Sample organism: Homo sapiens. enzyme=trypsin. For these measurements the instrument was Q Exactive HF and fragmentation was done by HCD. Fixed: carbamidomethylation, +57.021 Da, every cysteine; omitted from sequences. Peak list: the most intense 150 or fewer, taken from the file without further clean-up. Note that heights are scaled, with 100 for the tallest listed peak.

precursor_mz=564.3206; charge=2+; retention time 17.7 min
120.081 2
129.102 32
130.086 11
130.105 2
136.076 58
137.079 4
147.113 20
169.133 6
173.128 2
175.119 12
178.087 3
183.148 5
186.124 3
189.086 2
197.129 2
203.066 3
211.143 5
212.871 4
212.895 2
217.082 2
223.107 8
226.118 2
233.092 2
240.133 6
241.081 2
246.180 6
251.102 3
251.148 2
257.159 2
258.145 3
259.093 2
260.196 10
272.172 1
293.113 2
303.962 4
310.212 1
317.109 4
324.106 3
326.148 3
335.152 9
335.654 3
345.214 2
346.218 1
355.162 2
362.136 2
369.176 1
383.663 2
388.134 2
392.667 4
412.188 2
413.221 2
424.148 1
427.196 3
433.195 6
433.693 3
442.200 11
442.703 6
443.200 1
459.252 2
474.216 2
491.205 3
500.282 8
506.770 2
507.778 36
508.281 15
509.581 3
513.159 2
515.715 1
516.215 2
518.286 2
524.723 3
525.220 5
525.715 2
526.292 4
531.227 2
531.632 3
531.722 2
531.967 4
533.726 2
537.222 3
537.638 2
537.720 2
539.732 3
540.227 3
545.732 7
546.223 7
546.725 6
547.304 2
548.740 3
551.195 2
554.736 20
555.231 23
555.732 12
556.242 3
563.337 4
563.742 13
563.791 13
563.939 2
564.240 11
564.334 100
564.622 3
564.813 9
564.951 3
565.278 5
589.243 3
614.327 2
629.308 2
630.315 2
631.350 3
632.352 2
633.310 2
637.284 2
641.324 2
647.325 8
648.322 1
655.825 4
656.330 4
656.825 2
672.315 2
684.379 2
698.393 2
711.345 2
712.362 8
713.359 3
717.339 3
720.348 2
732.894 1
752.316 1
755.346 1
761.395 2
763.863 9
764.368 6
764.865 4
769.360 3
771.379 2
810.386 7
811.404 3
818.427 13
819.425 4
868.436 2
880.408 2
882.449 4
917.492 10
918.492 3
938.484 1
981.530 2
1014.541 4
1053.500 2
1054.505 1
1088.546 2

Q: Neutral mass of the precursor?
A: Applying (m/z − 1.00728) × 2 yields 1126.627 Da.

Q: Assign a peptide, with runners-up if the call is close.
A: LPVGKEEEVK
ID confidence: confident
Competing matches: none

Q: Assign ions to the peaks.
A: y9²⁺ 507.778, y1-H2O 129.102, y1 147.113, y9²⁺+i 508.281, y7 818.427, y1-NH3 130.086, y8 917.492, y2 246.180, a2 183.148, b2 211.143, y9 1014.541, y7+i 819.425, b8 882.449, y8+i 918.492, internal EEE 388.134, y5 633.310, b9 981.530, y8²⁺ 459.252, y6 761.395, y1-H2O+i 130.105, b3 310.212

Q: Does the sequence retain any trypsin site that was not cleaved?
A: Cleavage did not occur after K5; the total is 1.

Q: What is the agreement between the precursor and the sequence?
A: Error +2.9 ppm vs. calculated m/z 564.3190.

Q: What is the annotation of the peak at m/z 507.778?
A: m/z 507.778 is due to y9²⁺, that is, the last 9 residues (PVGKEEEVK), charge 2+.